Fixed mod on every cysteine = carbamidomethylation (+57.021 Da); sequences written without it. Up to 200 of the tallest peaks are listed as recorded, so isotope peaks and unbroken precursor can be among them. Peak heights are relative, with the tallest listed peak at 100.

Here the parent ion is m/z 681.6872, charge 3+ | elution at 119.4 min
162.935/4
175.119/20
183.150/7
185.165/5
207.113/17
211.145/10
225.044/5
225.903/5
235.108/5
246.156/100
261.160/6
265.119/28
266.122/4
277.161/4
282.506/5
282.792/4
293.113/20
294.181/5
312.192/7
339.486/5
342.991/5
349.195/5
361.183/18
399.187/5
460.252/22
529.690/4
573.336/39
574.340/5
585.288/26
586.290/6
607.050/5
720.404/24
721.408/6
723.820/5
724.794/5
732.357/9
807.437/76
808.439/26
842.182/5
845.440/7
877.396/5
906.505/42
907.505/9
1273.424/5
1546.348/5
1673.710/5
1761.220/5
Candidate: YEPLTTGDFLVSFLVDAR, probability 99%
Theoretical neutral mass: 2042.0361 Da | Precursor mass error: +1.8 ppm | Share of listed intensity explained: 82% | Bond coverage: 10 of 17 | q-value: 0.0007 | Neutral mass: 2042.040 Da
Peak annotations:
- 175.119: y1
- 183.150: int. PL-CO
- 207.113: int. SF-CO
- 211.145: int. PL
- 235.108: int. SF
- 246.156: y2
- 261.160: int. FL
- 265.119: a2
- 266.122: a2 13C
- 293.113: b2
- 294.181: int. PLT-H2O
- 312.192: int. PLT
- 361.183: y3
- 460.252: y4
- 573.336: y5
- 574.340: y5 13C
- 585.288: int. PLTTGD
- 586.290: int. PLTTGD 13C
- 720.404: y6
- 721.408: y6 13C
- 807.437: y7
- 808.439: y7 13C
- 877.396: b8
- 906.505: y8
- 907.505: y8 13C

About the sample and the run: The digest was prepared with trypsin. Tandem mass spectra were obtained on Q Exactive.